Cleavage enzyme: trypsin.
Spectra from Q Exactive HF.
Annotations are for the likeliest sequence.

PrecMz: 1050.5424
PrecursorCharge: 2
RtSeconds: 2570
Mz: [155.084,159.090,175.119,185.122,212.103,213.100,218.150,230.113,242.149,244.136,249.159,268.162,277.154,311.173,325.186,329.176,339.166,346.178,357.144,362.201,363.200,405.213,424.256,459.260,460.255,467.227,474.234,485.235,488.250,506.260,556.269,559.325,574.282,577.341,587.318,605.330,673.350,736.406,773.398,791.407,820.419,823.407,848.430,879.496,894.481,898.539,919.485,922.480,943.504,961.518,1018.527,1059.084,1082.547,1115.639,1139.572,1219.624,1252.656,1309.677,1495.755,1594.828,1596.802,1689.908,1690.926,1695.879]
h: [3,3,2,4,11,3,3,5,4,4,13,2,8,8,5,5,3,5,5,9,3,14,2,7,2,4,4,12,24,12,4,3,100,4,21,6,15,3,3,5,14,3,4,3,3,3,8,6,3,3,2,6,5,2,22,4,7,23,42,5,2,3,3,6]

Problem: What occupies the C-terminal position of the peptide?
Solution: Alanine [A].

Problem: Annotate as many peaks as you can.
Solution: y2+ 218.150; y4+ 362.201; y6+ 574.282; y7+ 673.350; y8+ 820.419; y9+ 919.485; y10+ 1082.547; y11+ 1139.572; y12+ 1252.656; y13+ 1309.677; y14+ 1495.755; y15+ 1594.828; y16+ 1695.879; b2+ 277.154; b3+ 405.213; b4+ 506.260; b5+ 605.330; b6+ 791.407; b7+ 848.430; b8+ 961.518; b9+ 1018.527; y6-H2O+ 556.269; b4-H2O+ 488.250; b5-H2O+ 587.318; b6-H2O+ 773.398; b8-H2O+ 943.504; a2+ 249.159; internal QT-H2O 212.103; internal QT 230.113; internal IQ 242.149; internal GYVF 467.227; internal PDGSK 485.235; immonium W 159.090

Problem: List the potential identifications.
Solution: {"YIQTVWGLGYVFVPDGSKA": "99%"}

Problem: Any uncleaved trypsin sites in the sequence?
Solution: The enzyme failed to cut after K18, giving a count of 1.

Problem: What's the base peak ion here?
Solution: The peak at m/z 574.282 belongs to y6+, i.e. the last 6 residues (PDGSKA), charge 1+.